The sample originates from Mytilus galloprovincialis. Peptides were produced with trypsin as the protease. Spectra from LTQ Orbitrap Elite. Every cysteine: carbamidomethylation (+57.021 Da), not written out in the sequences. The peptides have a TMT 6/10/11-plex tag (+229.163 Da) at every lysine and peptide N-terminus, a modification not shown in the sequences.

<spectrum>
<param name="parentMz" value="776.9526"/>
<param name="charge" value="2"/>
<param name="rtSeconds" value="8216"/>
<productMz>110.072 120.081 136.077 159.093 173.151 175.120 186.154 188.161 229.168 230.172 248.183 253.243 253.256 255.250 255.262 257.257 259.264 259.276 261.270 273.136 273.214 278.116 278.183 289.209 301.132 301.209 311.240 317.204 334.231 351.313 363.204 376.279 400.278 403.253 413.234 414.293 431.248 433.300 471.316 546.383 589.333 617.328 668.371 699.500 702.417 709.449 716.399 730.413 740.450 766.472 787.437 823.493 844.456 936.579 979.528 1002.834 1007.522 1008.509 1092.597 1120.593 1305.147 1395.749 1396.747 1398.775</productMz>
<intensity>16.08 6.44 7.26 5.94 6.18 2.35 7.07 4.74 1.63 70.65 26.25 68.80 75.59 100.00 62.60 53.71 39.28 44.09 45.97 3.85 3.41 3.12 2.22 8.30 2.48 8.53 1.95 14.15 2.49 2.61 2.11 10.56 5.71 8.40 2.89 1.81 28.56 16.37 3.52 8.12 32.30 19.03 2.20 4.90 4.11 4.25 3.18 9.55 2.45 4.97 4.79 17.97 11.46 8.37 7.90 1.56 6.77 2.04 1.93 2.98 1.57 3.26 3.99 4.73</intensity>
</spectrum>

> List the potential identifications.
SNWLGGYIGK - almost certain, 99%

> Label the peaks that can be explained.
- Y immonium, 136.077
- W immonium, 159.093
- intact tag, 230.172
- internal-GGY, 278.116
- a1, 289.209
- b1, 317.204
- y1, 376.279
- a2, 403.253
- b2-H2O, 413.234
- b2, 431.248
- y2, 433.300
- y3, 546.383
- a3, 589.333
- b3, 617.328
- a4, 702.417
- y4, 709.449
- b4, 730.413
- y5, 766.472
- b5, 787.437
- y6, 823.493
- b6, 844.456
- y7, 936.579
- a7, 979.528
- b7, 1007.522

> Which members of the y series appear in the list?
y1, y2, y3, y4, y5, y6 and y7.

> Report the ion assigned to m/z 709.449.
m/z 709.449 is due to y4, that is, the last 4 residues (YIGK), charge 1+.

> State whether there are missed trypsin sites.
None present.